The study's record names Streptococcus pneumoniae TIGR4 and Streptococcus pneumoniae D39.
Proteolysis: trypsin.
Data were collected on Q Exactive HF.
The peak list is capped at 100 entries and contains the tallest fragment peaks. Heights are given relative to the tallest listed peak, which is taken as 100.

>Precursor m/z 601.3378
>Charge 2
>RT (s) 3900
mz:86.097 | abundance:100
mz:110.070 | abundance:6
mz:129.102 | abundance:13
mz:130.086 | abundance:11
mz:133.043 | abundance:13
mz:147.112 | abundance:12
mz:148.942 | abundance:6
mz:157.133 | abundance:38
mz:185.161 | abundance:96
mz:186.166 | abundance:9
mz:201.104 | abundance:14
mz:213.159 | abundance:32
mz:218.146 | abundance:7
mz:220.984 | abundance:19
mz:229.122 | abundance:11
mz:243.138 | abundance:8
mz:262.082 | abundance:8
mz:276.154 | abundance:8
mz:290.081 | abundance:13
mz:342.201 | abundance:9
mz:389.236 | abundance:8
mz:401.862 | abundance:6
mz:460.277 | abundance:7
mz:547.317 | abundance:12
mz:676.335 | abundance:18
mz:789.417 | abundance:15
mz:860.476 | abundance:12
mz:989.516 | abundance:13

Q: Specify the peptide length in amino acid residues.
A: Its length is 11 residues.

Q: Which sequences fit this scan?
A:
* IVEAIESALEK (0.99)

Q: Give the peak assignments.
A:
86.097	L/I immonium
213.159	b2
129.102	y1-H2O
989.516	y9
147.112	y1
860.476	y8
547.317	y5
130.086	y1-NH3
342.201	b3
389.236	y3
276.154	y2
460.277	y4

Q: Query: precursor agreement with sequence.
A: Expected m/z 601.3374; deviation +0.7 ppm.

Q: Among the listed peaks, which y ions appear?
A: y1, y2, y3, y4, y5, y8 and y9.

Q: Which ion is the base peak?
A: At m/z 86.097 the ion is L/I immonium, which denotes the immonium ion of leucine or isoleucine.